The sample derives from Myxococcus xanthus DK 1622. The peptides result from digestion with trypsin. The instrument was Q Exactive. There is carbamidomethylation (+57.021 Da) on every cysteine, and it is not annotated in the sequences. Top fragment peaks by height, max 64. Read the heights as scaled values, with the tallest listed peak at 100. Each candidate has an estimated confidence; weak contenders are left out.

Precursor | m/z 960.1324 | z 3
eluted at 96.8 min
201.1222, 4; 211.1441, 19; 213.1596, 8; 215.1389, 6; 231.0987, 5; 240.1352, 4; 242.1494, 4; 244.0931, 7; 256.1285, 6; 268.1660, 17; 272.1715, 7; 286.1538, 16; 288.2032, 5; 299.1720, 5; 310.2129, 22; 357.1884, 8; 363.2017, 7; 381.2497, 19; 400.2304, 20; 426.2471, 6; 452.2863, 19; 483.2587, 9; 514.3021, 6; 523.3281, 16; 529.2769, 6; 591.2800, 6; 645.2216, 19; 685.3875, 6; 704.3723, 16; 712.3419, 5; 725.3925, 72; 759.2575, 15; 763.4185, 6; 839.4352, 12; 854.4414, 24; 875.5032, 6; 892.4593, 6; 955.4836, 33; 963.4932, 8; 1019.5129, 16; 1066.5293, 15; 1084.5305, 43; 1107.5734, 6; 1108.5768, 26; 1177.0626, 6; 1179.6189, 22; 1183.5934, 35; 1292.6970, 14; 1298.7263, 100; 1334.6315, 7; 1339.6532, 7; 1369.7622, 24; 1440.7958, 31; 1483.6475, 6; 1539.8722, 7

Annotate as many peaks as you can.
y2 +PR = 272.17, y4 +GA = 400.23, y5 +E = 529.28, y7++ +PV = 363.20, y8 +E = 854.44, y9 +T = 955.48, y10 +E = 1084.53, y11 +V = 1183.59, b2 +VW = 286.15, b3 +A = 357.19, b7 = 725.39, b8 +N = 839.44, b14 = 1483.65, y10-H2O = 1066.53, internal APA = 240.14, internal PAS = 256.13, internal PASLN = 483.26, internal PGDEMD = 645.22

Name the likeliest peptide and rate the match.
VWAPASLNPGDEMDVLVETEPVEGAPR
Confidence: very high

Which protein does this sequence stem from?
DUF2381 family protein (MXAN_4374, Q1D476), residues 252 to 278.

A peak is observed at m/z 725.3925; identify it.
At m/z 725.3925 the ion is b7, which denotes the first 7 residues (VWAPASL), charge 1+.

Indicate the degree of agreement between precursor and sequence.
From the calculated m/z, 960.1358, an error of -3.5 ppm follows.